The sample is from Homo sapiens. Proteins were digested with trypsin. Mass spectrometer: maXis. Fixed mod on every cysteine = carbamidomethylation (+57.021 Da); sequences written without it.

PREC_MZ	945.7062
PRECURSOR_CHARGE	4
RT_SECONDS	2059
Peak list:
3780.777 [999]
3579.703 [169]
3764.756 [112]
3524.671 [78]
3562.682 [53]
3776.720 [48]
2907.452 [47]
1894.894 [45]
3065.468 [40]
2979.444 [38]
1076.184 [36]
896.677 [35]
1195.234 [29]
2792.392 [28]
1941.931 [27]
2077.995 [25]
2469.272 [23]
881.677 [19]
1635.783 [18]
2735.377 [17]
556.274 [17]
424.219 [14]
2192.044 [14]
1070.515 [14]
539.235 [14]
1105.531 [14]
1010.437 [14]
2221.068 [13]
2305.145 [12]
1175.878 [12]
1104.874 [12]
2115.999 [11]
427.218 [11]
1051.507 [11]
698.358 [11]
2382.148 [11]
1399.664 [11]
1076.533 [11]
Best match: SLGPNSCSANGPGLYLIHGPNLYCYSDVEKLNAAK, possible
Precursor neutral mass: 3778.796 Da
Ion assignments:
mz,ion
556.27,b6
1941.93,y17
2192.04,y19
2305.15,y20
2735.38,y24
2792.39,y25
3562.68,b33
3579.70,y33